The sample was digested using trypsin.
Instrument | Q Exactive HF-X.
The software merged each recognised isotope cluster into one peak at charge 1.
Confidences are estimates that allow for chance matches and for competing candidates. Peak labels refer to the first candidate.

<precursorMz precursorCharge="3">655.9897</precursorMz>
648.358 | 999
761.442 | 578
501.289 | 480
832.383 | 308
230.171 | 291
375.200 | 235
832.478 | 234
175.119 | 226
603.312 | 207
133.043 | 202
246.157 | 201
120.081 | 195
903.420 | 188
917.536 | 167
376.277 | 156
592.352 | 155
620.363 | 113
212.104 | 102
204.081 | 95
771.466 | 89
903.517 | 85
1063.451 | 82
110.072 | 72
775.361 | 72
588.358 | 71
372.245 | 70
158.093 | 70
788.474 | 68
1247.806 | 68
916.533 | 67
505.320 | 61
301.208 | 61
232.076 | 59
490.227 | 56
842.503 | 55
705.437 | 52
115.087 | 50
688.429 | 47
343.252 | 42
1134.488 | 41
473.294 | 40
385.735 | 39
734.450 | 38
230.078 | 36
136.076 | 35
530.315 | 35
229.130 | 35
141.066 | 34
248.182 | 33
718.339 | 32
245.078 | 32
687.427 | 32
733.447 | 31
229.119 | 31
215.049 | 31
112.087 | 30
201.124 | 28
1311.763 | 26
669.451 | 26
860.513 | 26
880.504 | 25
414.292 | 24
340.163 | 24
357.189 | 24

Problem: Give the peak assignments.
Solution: {"112.087": "immonium R-NH3", "120.081": "immonium F", "133.043": "immonium C(cam)", "158.093": "y1-NH3", "175.119": "y1", "201.124": "int DL-CO", "204.081": "int AC[Carbamidomethyl]-CO", "229.119": "int DL", "229.130": "y2-NH3", "230.078": "int GGD", "230.171": "cleaved tag", "232.076": "int AC[Carbamidomethyl]", "245.078": "int DE", "246.157": "y2", "301.208": "b1", "357.189": "y3-H2O", "372.245": "b2", "375.200": "y3", "473.294": "a3", "490.227": "y4", "501.289": "b3", "603.312": "y5", "620.363": "a4", "648.358": "b4", "718.339": "y6", "733.447": "a5", "761.442": "b5", "775.361": "y7", "832.383": "y8", "832.478": "b6", "903.420": "y9", "903.517": "b7", "1063.451": "y10", "1134.488": "y11"}

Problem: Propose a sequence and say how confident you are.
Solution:
* [TMT6plex]-AAEFLAAC[Carbamidomethyl]AGGDLDEAR 99%

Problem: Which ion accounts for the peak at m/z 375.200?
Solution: At m/z 375.200 the ion is y3, which denotes the last 3 residues (EAR), charge 1+.

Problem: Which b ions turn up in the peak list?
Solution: b1, b2, b3, b4, b5, b6 and b7.

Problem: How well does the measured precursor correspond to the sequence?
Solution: Theory gives m/z 655.9894; the error is then +0.4 ppm.